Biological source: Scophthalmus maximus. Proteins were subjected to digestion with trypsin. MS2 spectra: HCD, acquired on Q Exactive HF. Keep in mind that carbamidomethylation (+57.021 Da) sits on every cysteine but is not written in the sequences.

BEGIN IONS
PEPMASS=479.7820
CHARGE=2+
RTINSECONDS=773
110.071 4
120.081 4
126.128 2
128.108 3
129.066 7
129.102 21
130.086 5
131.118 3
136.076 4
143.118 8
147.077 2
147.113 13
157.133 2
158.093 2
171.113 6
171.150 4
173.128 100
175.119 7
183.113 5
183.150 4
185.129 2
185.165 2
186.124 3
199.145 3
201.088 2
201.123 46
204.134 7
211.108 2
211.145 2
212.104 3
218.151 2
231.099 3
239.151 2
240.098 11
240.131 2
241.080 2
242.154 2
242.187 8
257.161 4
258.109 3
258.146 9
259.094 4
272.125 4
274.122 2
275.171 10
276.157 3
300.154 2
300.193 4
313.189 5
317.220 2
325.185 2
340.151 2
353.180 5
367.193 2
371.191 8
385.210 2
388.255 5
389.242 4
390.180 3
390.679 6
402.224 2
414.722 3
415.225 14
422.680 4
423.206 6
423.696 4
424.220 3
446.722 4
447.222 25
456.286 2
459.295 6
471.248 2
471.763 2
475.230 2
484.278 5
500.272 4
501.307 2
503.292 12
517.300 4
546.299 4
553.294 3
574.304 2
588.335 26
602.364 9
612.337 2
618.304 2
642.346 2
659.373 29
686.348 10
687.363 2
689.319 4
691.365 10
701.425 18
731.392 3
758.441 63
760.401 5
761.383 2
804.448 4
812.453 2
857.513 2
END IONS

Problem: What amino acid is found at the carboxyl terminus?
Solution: The residue is lysine (K).

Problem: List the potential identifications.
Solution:
1) TVVAEAIQK	99%

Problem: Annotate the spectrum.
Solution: 129.102 is y1-H2O+, 130.086 is y1-NH3+, 143.118 is internal-VA-CO, 147.113 is y1+, 157.133 is internal-AI-CO, 171.113 is internal-VA, 171.150 is internal-VV-CO, 173.128 is a2+, 183.113 is b2-H2O+, 185.129 is internal-AI, 199.145 is internal-VV, 201.088 is internal-AE, 201.123 is b2+, 257.161 is y2-H2O+, 258.146 is y2-NH3+, 272.125 is internal-AEA, 275.171 is y2+, 300.154 is internal-VAE, 300.193 is b3+, 313.189 is internal-AIQ, 371.191 is internal-VAEA, 385.210 is internal-AEAI, 388.255 is y3+, 459.295 is y4+, 500.272 is b5+, 553.294 is b6-H2O+, 588.335 is y5+, 642.346 is y6-NH3+, 659.373 is y6+, 758.441 is y7+, 812.453 is b8+, 857.513 is y8+

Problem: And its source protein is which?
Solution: Ribulose-phosphate 3-epimerase (rpe, A0A2U9C9K4), residues 215 to 223 (not unique: other genes encoding it, 1).

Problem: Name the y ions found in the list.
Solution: y1, y2, y3, y4, y5, y6, y7 and y8.

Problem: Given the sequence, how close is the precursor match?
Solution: Calculated m/z 479.7820 implies an error of -0.1 ppm.

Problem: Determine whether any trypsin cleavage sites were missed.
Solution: Missed cleavages: none.